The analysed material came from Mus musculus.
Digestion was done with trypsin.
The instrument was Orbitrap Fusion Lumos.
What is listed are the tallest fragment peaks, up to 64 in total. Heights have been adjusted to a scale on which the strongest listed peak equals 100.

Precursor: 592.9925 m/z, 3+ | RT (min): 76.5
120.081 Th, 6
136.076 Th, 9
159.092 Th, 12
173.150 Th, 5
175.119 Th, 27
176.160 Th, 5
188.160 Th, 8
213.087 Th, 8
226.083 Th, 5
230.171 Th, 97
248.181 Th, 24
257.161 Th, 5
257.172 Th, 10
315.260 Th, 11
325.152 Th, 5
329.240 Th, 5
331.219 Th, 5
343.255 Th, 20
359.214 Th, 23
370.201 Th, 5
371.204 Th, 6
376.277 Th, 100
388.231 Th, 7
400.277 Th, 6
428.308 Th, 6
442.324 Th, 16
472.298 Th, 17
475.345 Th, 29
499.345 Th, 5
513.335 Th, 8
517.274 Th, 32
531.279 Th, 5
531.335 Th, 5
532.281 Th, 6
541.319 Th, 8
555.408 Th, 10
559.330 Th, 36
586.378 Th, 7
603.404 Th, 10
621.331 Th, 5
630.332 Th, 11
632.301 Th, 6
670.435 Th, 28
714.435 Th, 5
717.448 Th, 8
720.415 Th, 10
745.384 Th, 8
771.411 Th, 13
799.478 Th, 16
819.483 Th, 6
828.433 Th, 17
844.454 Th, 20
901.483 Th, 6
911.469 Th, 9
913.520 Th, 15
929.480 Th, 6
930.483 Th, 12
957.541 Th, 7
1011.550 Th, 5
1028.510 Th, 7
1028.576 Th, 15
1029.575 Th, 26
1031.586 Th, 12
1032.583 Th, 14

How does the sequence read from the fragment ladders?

Precursor: m/z 592.9925; charge: 3+; neutral mass: 1775.956 Da.

The y ladder begins at 19.018 (water plus a proton) and is read from the C-terminus:
y1 376.277: +357.259 = K(+229.16)
y2 475.345: +99.068 = V
y3 603.404: +128.059 = Q
y4 717.448: +114.044 = N
Last y ion to whole peptide (MH+): 1059.51 = a gap, left open

b ladder, read from the N-terminal end, beginning with a proton (1.007):
b1 359.214: +358.207 = E with the terminal +229.16
b2 472.298: +113.084 = L/I
b3 559.330: +87.032 = S
b5 771.411: +212.081 = a gap that may be D + P (this step gives no order)
b6 828.433: +57.022 = G
b7 929.480: +101.047 = T

The complement of y 717.448 lies 131.04 from b 929.480: M

Sequence with mass gaps: (tmt)-ELS<gap 212.081>GTMNQVK(tmt). Any L could be I.

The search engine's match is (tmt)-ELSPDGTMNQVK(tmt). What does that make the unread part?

212.081 Da is PD, whose residues add up to 212.080.
Calculated mass 1775.949 Da; observed 1775.956 Da.

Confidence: 99%
Fragment annotation: y1 +K(tmt) 376.277 | y2 +V 475.345 | y3 +Q 603.404 | y4 +N 717.448 | b1 +(tmt)-E 359.214 | b2 +L 472.298 | b3 +S 559.330 | b5 +PD 771.411 | b6 +G 828.433 | b7 +T 929.480 | y3-17 586.378 | b3-18 541.319 | b7-18 911.469 | a1 331.219 | a3 531.335 | a7 901.483 | cleaved tag 230.171